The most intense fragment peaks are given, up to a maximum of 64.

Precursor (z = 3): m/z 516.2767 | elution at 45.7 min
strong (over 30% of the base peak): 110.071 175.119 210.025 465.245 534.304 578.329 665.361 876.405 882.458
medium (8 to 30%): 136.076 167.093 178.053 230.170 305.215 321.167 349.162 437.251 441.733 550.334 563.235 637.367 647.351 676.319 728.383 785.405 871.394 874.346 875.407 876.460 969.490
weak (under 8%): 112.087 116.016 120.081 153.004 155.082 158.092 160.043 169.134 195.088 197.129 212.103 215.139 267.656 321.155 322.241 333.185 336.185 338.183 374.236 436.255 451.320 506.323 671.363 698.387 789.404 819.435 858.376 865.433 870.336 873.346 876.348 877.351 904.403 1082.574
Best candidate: (+304.21)-C(+57.02)LSPGGHPVYR - high
Modified residues: a TMTpro tag on the N-terminus and carbamidomethylation on C1; Formula: C62[13C]7H108N18[15N]2O18S; Calculated mass: 1545.8047 Da; Taxon: Mus musculus; Measured neutral mass: 1545.808 Da; Residues whose order the peaks leave open: none
Peak assignments: immonium H = 110.071, immonium R-17 = 112.087, immonium Y = 136.076, int PG = 155.082, y1-17 = 158.092, int GH-28 = 167.093, int PV-28 = 169.134, y1 = 175.119, int GH = 195.088, int PV = 197.129, int PGG = 212.103, y4^2 = 267.656, tag ion = 305.215, y2-17 = 321.155, y5^2 = 336.185, y2 = 338.183, int PGGH = 349.162, y3 = 437.251, y8^2 = 441.733, b1 = 465.245, y4 = 534.304, a2 = 550.334, b2 = 578.329, a3 = 637.367, b3-18 = 647.351, b3 = 665.361, y5 = 671.363, y6 = 728.383, y7 = 785.405, b5 = 819.435, y8-17 = 865.433, b6 = 876.460, y8 = 882.458, y9 = 969.490, y10 = 1082.574

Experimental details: The study's record names Acyrthosiphon pisum and Mus musculus. The sample: material: tissue membrane protein fraction (pooled TMT mix of six tissues); tmt channels: kidney, heart, brain, liver, brown adipose tissue, white adipose tissue (2 replicates each), tissue mixture; extract: SDC-ACE enriched de-palmitoylated peptides; method: TMTpro labelling, high pH RP fractionation, Orbitrap Exploris 480, HCD; fraction: high pH fraction 04. Enzyme used for proteolysis: trypsin. Peptides were fragmented with HCD.